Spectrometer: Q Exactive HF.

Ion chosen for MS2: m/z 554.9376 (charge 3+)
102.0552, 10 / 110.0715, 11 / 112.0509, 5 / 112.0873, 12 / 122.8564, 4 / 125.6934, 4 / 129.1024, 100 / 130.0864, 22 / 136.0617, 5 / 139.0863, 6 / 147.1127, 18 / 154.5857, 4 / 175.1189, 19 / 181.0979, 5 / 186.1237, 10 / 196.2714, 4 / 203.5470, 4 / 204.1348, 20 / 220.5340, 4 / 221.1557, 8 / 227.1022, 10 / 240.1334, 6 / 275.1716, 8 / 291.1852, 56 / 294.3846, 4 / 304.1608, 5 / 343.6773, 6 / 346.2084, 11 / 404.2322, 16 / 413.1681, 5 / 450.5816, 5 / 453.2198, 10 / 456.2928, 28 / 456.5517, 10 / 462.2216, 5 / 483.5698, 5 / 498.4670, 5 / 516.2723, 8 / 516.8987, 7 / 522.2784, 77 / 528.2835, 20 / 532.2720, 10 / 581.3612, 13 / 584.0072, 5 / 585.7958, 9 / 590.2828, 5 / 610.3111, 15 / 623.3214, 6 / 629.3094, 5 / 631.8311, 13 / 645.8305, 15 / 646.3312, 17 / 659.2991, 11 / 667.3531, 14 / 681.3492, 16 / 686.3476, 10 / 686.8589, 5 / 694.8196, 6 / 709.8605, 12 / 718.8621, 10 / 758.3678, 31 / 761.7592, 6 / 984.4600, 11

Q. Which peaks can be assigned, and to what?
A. 102.0552 -> imm. E; 112.0873 -> imm. R-NH3; 129.1024 -> y1-H2O; 130.0864 -> y1-NH3; 147.1127 -> y1; 186.1237 -> y2-H2O; 204.1348 -> y2; 221.1557 -> b3++; 227.1022 -> int. PE; 275.1716 -> y3; 291.1852 -> b5-H3PO4++; 346.2084 -> y4; 404.2322 -> b7-H3PO4++; 413.1681 -> int. EPEG; 453.2198 -> b7++; 522.2784 -> precursor-H3PO4+++; 532.2720 -> y6; 581.3612 -> b5-H3PO4; 610.3111 -> b11-H3PO4++; 645.8305 -> b12-H3PO4++; 646.3312 -> b12-H3PO4++ M+1; 659.2991 -> b11++; 681.3492 -> b13-H3PO4++; 694.8196 -> b12++; 709.8605 -> b14-H3PO4++; 758.3678 -> y8; 984.4600 -> y10

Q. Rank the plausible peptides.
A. RRKAS[Phospho]PEPEGEAAGK
Match confidence: 0.99

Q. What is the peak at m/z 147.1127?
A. The signal at m/z 147.1127 is annotated y1: the last residue (K), charge 1+.

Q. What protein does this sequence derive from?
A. Interferon regulatory factor 2-binding protein 1 (IRF2BP1, Q8IU81), residues 380 to 394.

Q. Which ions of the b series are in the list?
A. b3, b7, b11 and b12.